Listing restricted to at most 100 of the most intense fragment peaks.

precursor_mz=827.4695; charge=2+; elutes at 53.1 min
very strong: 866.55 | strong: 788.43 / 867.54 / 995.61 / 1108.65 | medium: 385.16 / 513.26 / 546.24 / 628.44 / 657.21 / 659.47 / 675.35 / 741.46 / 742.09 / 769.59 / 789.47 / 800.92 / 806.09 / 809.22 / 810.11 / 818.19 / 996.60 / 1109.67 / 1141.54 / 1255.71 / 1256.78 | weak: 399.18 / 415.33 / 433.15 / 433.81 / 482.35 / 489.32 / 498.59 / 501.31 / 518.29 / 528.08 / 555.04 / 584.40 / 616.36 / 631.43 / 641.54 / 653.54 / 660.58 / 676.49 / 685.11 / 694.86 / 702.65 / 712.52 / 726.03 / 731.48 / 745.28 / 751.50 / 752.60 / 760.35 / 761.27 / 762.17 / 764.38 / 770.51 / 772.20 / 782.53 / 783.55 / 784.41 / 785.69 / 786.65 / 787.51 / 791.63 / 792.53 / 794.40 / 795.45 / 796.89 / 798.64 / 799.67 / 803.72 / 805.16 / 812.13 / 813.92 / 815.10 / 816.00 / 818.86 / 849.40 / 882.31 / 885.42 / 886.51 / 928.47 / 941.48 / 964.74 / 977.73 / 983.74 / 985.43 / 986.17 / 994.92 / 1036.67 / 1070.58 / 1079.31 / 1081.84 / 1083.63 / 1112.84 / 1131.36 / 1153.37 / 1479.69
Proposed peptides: {"GDLLFLEPGQAKPIR": 0.99}
Mods: none
Chemical formula: C76H124N20O21
Calculated mass: 1652.9250 Da
Error: -0.3 ppm
Share of listed intensity explained: 54%
Ion assignments: 513.26 [y4+]; 584.40 [y5+ +A]; 712.52 [y6+ +Q]; 769.59 [y7+ +G]; 866.55 [y8+ +P]; 995.61 [y9+ +E]; 1108.65 [y10+ +L]; 1255.71 [y11+ +F]; 628.44 [y11++]; 741.46 [y13++ +LL]; 399.18 [b4+]; 546.24 [b5+ +F]; 659.47 [b6+ +L]; 788.43 [b7+ +E]; 885.42 [b8+ +P]; 1070.58 [b10+ +GQ]; 1141.54 [b11+ +A]; 1479.69 [b14+ +KPI]; 518.29 [a5+]; 631.43 [a6+]; 818.19 [prec-H2O++]; 660.58 [b6+ isotope]; 789.47 [b7+ isotope]; 996.60 [y9+ isotope]; 1109.67 [y10+ isotope]; 1256.78 [y11+ isotope]

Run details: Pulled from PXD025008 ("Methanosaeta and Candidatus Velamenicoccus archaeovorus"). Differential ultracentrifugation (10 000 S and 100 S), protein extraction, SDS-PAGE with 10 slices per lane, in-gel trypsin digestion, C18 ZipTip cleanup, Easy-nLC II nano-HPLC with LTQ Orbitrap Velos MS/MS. Experimental condition: run type: fraction series; organism: Methanosaeta and Candidatus Velamenicoccus archaeovorus (enrichment culture); material: cells; medium: methanogenic medium with limonene as carbon source; extract: 10 000 S pellet (10kS cells); fraction: gel slice 01. Digest: trypsin. Peptides were fragmented with CID and the spectra were recorded on LTQ Orbitrap Velos. Low-resolution MS/MS; allow 0.5 m/z on fragment masses.